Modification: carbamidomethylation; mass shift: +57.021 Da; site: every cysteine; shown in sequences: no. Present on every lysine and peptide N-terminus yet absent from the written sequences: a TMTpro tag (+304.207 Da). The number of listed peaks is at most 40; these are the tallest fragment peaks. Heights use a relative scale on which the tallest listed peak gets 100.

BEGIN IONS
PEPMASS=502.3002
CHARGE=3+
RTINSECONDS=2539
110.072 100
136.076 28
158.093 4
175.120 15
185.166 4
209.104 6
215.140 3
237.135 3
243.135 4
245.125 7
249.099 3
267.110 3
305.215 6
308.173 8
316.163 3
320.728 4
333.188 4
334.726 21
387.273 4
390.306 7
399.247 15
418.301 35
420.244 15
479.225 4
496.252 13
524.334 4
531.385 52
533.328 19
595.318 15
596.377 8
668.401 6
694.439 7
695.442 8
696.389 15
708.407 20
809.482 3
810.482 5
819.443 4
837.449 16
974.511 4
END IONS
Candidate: LLHELVYASR
Certainty: 99%
Mods: only the fixed ones | Chemical formula: C63[13C]7H114N16[15N]2O18 | Monoisotopic mass: 1503.8734 Da | Precursor mass error: +3.6 ppm | Bond coverage: 8 of 9 | Protein: Trafficking protein particle complex subunit 9 (Trappc9, Q3U0M1) | Organism: Mus musculus | Neutral mass: 1503.879 Da | Residues whose order the peaks leave open: A8-S9
Annotation: 110.072 immonium H | 531.385 b2 | 418.301 b1 | 136.076 immonium Y | 334.726 b3^2 | 708.407 y6 | 837.449 y7 | 175.120 y1 | 595.318 y5 | 399.247 b4^2 | 496.252 y4 | 390.306 a1 | 245.125 y2-NH3 | 305.215 intact tag | 974.511 y8 | 158.093 y1-NH3 | 479.225 y4-NH3 | 819.443 y7-H2O | 243.135 internal-EL | 333.188 y3 | 267.110 internal-HE | 316.163 y3-NH3 | 215.140 internal-EL-CO | 249.099 internal-HE-H2O
Probably co-isolated: DLYIVAHVIR (3+, m/z 501.64): 387.273 y3 | 524.334 y4 | 533.328 b2 | 694.439 y6 | 696.389 b3 | 809.482 b4

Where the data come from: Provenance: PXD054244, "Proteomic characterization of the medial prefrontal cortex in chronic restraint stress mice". The sample was taken from Mus musculus. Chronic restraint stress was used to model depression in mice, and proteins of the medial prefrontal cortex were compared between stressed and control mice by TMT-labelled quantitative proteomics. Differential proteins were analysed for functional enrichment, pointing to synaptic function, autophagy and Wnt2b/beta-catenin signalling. Recorded for this sample: material: medial prefrontal cortex. Cleavage enzyme: trypsin. Analysis was carried out on Orbitrap Fusion Lumos.